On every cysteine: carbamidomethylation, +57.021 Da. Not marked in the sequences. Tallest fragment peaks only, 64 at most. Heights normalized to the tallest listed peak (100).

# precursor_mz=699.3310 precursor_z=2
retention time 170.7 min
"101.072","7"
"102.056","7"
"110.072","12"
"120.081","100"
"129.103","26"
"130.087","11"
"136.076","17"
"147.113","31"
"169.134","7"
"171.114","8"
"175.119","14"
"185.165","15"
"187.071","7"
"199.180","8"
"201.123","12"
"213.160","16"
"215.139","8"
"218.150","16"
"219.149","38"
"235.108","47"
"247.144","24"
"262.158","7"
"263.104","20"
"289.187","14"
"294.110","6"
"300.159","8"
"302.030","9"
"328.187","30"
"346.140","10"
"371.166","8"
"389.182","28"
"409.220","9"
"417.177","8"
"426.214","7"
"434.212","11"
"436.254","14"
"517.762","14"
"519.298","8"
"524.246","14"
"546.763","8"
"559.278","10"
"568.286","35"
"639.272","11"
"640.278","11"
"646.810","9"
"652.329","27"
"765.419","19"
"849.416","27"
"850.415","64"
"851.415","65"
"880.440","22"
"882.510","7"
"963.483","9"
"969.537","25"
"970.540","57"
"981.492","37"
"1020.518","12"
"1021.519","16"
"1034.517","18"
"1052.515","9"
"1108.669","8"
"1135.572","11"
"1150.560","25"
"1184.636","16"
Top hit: DFT(-h2o)ATDLSEFAAK, probability 80%
Labelled peaks: 120.081 (immonium F) | 235.108 (a2+) | 981.492 (y9+) | 568.286 (y11++) | 147.113 (y1+) | 389.182 (a4+) | 652.329 (y6+) | 129.103 (y1-H2O+) | 880.440 (y8+) | 263.104 (b2+) | 765.419 (y7+) | 1034.517 (y10-H2O+) | 218.150 (y2+) | 436.254 (y4+) | 517.762 (y10-H2O++) | 289.187 (y3+) | 201.123 (y2-NH3+) | 130.087 (y1-NH3+) | 1135.572 (y11+) | 559.278 (y11-H2O++) | 346.140 (b3+) | 1052.515 (y10+) | 963.483 (y9-H2O+) | 417.177 (b4+) | 102.056 (immonium E)

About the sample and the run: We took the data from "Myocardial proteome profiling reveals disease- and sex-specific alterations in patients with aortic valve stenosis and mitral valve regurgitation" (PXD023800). Organism: Homo sapiens. The sample: run type: pooled QC; method: Q Exactive HF-X, label-free data-dependent acquisition, unfractionated. Digested with trypsin. Which fragmentation method? HCD.